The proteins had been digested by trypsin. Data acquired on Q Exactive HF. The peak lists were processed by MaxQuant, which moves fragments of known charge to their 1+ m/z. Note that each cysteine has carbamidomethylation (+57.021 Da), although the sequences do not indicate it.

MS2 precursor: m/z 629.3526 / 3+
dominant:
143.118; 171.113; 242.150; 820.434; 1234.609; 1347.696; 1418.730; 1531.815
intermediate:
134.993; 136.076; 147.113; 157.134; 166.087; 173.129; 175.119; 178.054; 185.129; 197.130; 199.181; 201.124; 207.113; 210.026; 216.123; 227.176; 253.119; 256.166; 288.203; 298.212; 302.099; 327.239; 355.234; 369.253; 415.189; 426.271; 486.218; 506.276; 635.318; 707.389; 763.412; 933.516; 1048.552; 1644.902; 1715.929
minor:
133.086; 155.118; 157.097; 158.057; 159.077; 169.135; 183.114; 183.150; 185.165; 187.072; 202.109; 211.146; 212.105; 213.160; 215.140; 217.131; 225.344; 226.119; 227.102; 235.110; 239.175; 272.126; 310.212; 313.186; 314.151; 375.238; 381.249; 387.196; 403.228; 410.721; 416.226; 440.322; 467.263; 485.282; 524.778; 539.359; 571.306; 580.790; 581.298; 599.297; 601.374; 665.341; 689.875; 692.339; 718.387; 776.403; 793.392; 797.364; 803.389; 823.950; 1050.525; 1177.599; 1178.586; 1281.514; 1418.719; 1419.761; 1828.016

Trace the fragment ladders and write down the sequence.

The precursor sits at m/z 629.3526 with charge 3+, so the neutral mass is 1885.036 Da.

y series, reading in from the C-terminus, initial value water plus a proton (19.018):
y1 175.119: +156.101 = R
y2 288.203: +113.084 = L/I
y3 375.238: +87.035 = S
y4 506.276: +131.038 = M
y5 635.318: +129.042 = E
y6 763.412: +128.094 = K
y7 820.434: +57.022 = G
y8 933.516: +113.082 = L/I
y9 1048.552: +115.036 = D
y10 1177.599: +129.047 = E
y11 1234.609: +57.010 = G
y12 1347.696: +113.087 = L/I
y13 1418.730: +71.034 = A
y14 1531.815: +113.085 = L/I
y15 1644.902: +113.087 = L/I
y16 1715.929: +71.027 = A
MH+ exceeds the last y ion by 170.11, corresponding to maybe A + V, or G + L/I; order not shown

Here is the b series, read from the N-terminus and starting from a proton (1.007):
b2 171.113: +170.106 = maybe A + V, or G + L/I; order not shown
b3 242.150: +71.037 = A
b4 355.234: +113.084 = L/I
b6 539.359: +184.125 = maybe A + L/I; order not shown

Sequence with mass gaps: {170.106}ALLALGEDLGKEMSLR. Any L could be I.

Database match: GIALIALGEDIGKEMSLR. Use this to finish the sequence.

170.106 Da is GI, whose residues add up to 170.106.
The whole peptide comes to 1885.034 Da, against 1885.036 measured.

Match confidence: confident, 99%
Ions assigned:
175.12  y1
288.20  y2
375.24  y3
506.28  y4
635.32  y5
763.41  y6
820.43  y7
410.72  y7^2+
933.52  y8
467.26  y8^2+
1048.55  y9
524.78  y9^2+
1177.60  y10
1234.61  y11
1347.70  y12
1418.73  y13
1531.82  y14
1644.90  y15
1715.93  y16
171.11  b2
242.15  b3
355.23  b4
539.36  b6
580.79  y10-17^2+
665.34  y12-18^2+
143.12  a2
327.24  a4
157.13  internal IA-28
159.08  internal GE-28
173.13  internal SL-28
183.11  internal SL-18
185.13  internal IA
187.07  internal GE
199.18  internal LI-28
201.12  internal SL
227.18  internal LI
298.21  internal IAL
302.10  internal GED
369.25  internal ALIA